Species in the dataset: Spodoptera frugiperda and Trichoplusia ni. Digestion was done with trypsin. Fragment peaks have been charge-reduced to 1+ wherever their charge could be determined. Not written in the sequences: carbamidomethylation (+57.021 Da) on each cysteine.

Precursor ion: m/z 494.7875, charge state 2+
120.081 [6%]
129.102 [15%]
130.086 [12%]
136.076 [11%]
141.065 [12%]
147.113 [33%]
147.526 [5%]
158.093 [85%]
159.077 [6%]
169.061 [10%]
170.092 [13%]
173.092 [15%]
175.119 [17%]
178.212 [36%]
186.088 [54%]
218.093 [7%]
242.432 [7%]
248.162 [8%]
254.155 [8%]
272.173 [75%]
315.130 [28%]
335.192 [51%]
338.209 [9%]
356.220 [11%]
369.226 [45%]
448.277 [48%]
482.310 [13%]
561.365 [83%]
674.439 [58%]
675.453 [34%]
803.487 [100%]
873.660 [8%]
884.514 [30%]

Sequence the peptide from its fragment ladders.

Precursor neutral mass is 987.560 Da (m/z 494.7875, charge state 2+).

y ions, from the C-terminus, starting at water plus a proton (19.018):
y1 147.113: +128.095 = K
y2 248.162: +101.049 = T
y3 335.192: +87.030 = S
y4 448.277: +113.085 = L/I
y5 561.365: +113.088 = L/I
y6 674.439: +113.074 = L/I
y7 803.487: +129.048 = E
Difference between MH+ and the last y ion: 185.08 = a gap that could be A + N, or G + Q

b series (read from the N-terminus; start 1.007, a proton):
b2 186.088: +185.081 = a gap that could be A + N, or G + Q
b3 315.130: +129.042 = E

These steps get as far as [gap 185.081]ELLLSTK, leaving the gaps open. Each L may be isoleucine.

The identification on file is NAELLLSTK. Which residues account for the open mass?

NA weighs 185.080, for the gap of 185.081.
Its calculated mass is 987.560 Da, and the precursor gives 987.560.

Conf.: 0.99
Assigned peaks:
  147.113 y1
  248.162 y2
  335.192 y3
  448.277 y4
  561.365 y5
  674.439 y6
  803.487 y7
  186.088 b2
  315.130 b3
  129.102 y1-H2O
  130.086 y1-NH3
  169.061 b2-NH3
  158.093 a2
  338.209 ELL-H2O internal
  356.220 ELL internal